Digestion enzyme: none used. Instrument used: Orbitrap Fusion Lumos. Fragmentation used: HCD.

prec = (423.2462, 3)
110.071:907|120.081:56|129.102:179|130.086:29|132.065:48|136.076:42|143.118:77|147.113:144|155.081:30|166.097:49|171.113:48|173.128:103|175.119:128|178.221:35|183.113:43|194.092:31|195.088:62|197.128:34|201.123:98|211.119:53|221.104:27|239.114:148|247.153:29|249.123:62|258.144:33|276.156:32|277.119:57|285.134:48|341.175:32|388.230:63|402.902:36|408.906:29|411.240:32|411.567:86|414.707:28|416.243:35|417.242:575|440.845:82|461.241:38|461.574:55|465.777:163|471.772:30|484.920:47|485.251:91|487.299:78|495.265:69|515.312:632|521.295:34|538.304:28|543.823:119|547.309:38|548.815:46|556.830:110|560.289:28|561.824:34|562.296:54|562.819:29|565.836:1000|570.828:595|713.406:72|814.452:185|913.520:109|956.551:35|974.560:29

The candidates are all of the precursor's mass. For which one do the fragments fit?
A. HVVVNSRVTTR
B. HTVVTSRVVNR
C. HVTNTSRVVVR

Chosen: B (HTVVTSRVVNR). Counting the matched b and y ions gives 3 for A, 10 for B and 4 for C.

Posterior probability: 0.99
Annotated peaks: H immonium 110.071 | internal TV-28 173.128 | y1 175.119 | internal TV-18 183.113 | internal TV 201.123 | a2 211.119 | b2-18 221.104 | b2 239.114 | y3 388.230 | y7^2 416.243 | precursor-18^3 417.242 | y8^2 465.777 | y4 487.299 | y9^2 515.312 | b5 538.304 | b10^2 547.309 | y10-18^2 556.830 | y10^2 565.836 | y6-17 713.406 | y7-17 814.452 | y8-17 913.520